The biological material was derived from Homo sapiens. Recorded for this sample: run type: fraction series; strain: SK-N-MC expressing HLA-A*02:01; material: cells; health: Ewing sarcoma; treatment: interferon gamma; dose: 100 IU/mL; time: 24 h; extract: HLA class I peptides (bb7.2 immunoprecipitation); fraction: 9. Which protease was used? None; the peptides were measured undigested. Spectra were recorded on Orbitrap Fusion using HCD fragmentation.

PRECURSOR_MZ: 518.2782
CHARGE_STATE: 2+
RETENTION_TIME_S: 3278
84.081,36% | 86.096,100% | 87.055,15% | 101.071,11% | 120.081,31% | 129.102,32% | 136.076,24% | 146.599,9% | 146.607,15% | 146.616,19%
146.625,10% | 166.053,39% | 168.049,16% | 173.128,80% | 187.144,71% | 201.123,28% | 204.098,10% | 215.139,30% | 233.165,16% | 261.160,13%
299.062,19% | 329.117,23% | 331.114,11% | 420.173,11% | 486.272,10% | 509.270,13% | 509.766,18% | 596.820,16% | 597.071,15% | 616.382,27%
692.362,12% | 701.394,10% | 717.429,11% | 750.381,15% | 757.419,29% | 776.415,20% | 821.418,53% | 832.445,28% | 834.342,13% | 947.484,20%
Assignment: KIFNITDNA [good, 90%]
Modifications: none
Formula: C46H74N12O15
Calculated mass: 1034.5397 Da
Mass error: +2.1 ppm
Protein match: Large ribosomal subunit protein uL3m (MRPL3, P09001)
Position in protein: 177-185
Taxon: Homo sapiens
Ions assigned: 84.081: imm K-NH3; 86.096: imm L/I; 87.055: imm N; 120.081: imm F; 204.098: y2; 420.173: y4; 486.272: b4-NH3; 509.270: prec-H2O^2+; 509.766: prec-NH3^2+; 616.382: b5; 717.429: b6